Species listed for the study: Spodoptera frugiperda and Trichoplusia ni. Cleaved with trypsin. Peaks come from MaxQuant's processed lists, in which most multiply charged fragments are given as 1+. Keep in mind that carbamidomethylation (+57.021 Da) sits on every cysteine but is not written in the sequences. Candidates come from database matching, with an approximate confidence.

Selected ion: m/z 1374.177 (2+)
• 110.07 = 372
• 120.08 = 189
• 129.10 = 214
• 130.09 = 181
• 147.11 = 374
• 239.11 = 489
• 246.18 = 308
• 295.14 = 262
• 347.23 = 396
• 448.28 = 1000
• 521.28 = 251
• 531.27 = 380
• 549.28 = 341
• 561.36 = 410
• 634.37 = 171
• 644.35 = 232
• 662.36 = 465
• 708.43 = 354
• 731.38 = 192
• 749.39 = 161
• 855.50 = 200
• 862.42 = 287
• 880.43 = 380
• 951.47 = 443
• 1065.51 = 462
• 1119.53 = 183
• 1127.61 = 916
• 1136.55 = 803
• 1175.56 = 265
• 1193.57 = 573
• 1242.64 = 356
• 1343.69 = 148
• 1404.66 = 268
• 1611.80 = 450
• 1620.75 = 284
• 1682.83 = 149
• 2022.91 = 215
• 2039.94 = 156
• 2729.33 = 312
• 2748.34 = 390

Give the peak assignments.
imm H 110.07
imm F 120.08
y1-H2O 129.10
y1-NH3 130.09
y1 147.11
b2 239.11
y2 246.18
y3 347.23
y4 448.28
a6 521.28
b6-H2O 531.27
b6 549.28
y5 561.36
a7 634.37
b7-H2O 644.35
b7 662.36
y6 708.43
b8-H2O 731.38
b8 749.39
y7 855.50
b9-H2O 862.42
b9 880.43
b10 951.47
b11 1065.51
b12-NH3 1119.53
y10 1127.61
b12 1136.55
b13-H2O 1175.56
b13 1193.57
y11 1242.64
y12 1343.69
b15 1404.66
y15 1611.80
b17 1620.75
y16 1682.83
b21-NH3 2022.91
b21 2039.94

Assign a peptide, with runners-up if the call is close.
HTGPGVLSMANAGPNTN[Deamidated]GSQFFITTVK (prob. 99%)

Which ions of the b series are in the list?
b2, b6, b7, b8, b9, b10, b11, b12, b13, b15, b17 and b21.

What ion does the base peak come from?
The peak at m/z 448.28 comes from y4, that is, the last 4 residues (TTVK), charge 1+.